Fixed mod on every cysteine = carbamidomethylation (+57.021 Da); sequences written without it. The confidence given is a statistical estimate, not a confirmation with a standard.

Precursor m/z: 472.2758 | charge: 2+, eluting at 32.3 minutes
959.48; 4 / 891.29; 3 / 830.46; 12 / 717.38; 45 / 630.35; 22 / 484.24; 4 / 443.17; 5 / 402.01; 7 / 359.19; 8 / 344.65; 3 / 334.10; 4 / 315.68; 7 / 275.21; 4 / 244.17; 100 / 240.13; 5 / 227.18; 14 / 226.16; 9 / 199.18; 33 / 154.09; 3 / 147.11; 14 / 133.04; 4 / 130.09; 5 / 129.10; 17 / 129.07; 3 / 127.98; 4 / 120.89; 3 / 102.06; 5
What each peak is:
imm. E: 102.06
y1-H2O: 129.10
y1-NH3: 130.09
y1: 147.11
a2: 199.18
b2: 227.18
y2: 275.21
y5(2+): 315.68
y6(2+): 359.19
internal PEEK: 484.24
y5: 630.35
y6: 717.38
y7: 830.46
Putative peptide: LLSPEEKK (confidence 98%)
Calculated monoisotopic mass: 942.5386 Da; Precursor mass error: -1.6 ppm; Share of listed intensity explained: 55%; From protein: Mitochondrial inner membrane m-AAA protease component YTA12 (YTA12, P40341); Location: 601-608; Protein's organism: Saccharomyces cerevisiae; Order taken from the database: P4-E6

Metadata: In terms of species, the sample is from Saccharomyces cerevisiae. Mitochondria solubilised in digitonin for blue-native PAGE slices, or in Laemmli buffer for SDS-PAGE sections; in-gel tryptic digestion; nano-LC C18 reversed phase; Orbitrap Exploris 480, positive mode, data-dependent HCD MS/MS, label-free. Sample details: material: mitochondria. Enzyme: trypsin. Mass spectrometer: Orbitrap Exploris 480.